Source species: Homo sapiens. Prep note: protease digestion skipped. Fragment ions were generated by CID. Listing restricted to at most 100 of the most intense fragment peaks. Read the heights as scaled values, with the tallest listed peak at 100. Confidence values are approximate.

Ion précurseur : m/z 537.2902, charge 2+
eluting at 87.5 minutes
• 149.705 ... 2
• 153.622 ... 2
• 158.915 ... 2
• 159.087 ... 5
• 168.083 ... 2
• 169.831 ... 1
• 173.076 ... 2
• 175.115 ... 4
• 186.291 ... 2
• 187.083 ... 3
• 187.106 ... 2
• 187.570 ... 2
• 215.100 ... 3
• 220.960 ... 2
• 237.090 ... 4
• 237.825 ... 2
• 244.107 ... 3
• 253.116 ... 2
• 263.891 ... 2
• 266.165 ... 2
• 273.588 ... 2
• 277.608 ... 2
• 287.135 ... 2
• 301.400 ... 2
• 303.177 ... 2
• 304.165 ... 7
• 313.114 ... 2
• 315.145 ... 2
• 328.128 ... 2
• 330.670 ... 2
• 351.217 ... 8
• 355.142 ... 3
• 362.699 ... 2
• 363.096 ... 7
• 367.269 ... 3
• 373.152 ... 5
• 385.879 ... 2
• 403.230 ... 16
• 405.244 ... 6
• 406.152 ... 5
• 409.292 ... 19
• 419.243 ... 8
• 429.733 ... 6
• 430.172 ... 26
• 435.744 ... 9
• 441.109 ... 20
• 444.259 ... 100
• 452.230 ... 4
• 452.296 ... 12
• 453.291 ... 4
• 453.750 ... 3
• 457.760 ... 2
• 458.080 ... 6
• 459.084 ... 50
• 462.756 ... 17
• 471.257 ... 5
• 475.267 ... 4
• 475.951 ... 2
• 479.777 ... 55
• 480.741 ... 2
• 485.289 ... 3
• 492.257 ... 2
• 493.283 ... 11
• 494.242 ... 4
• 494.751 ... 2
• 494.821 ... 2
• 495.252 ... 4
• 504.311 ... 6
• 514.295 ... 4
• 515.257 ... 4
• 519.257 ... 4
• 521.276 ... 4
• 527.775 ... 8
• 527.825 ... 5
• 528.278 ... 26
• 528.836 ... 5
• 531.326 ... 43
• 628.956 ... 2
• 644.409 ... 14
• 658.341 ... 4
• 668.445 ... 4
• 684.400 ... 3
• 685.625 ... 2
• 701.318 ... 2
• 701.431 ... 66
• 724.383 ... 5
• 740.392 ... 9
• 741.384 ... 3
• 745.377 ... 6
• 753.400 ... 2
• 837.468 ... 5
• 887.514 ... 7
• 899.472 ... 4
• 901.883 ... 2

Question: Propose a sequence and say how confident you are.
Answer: {"DAWGIKVER": "firm"}

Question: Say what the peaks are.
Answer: y2+ at 304.165; y3+ at 403.230; y4+ at 531.326; y4++ at 266.165; y5+ at 644.409; y6+ at 701.431; y6++ at 351.217; y7+ at 887.514; y7++ at 444.259; y8++ at 479.777; b3+ at 373.152; b4+ at 430.172; y2-NH3+ at 287.135; y4-NH3+ at 514.295; y6-NH3+ at 684.400; y7-NH3++ at 435.744; b3-H2O+ at 355.142; b7-NH3+ at 753.400; int(WG) at 244.107; int(AWG) at 315.145; int(WGIK) at 485.289